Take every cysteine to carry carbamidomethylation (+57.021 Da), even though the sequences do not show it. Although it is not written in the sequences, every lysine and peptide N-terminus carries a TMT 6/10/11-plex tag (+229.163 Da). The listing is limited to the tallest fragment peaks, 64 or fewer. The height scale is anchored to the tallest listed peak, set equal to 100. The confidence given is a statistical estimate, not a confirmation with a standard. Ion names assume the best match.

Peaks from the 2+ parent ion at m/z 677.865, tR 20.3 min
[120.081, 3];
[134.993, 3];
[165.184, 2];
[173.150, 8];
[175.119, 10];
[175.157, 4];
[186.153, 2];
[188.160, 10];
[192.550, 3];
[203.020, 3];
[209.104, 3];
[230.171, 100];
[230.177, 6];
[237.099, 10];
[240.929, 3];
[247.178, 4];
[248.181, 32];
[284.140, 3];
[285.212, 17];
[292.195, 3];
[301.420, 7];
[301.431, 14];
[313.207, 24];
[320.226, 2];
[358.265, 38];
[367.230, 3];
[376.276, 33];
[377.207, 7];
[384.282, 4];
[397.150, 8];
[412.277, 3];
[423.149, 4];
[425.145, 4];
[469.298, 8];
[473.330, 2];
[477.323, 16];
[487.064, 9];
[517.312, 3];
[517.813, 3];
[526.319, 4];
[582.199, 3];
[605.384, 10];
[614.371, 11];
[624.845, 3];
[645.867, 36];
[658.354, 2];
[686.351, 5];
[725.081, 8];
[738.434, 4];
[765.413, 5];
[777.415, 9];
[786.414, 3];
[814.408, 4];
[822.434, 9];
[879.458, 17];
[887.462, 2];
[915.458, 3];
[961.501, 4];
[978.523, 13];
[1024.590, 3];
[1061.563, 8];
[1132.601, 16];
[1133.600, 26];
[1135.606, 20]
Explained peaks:
376.276	y1
477.323	y2
605.384	y3
765.413	y4
822.434	y5
879.458	y6
978.523	y7
377.207	b1
358.265	y1-H2O
961.501	y7-NH3
412.277	b2-CH4SO
469.298	b3-CH4SO
526.319	b4-CH4SO
686.351	b5-CH4SO
814.408	b6-CH4SO
915.458	b7-CH4SO
645.867	precursor-CH4SO(2+)
230.171	tag ion
Call: M[+15.9949]VGGCQTK
Reliability: 0.99
Competing matches: none
Modified residues: oxidation on M1
Monoisotopic mass: 1353.7150 Da
Intensity explained: 48%
Cleavages seen: 7 of 7
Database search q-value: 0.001
From protein: Leucine-rich repeat-containing protein 47 (Lrrc47, Q505F5)
Species: Mus musculus
Neutral mass: 1353.715 Da
Stretches of unproven order: none

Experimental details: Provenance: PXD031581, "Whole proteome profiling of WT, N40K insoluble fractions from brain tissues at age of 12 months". Biological source: Mus musculus. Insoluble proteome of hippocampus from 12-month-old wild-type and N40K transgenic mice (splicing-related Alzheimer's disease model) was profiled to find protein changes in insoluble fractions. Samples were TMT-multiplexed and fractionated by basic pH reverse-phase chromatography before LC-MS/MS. Experimental condition: run type: fraction series; material: hippocampus; time: 12 months of age; extract: RIPA-insoluble fraction (8 M urea, 2% SDS); tmt mix: wild type and N40K transgenic; fraction: 15. Enzymatic digestion was performed using trypsin. Note that the data were acquired on Q Exactive HF with HCD fragmentation.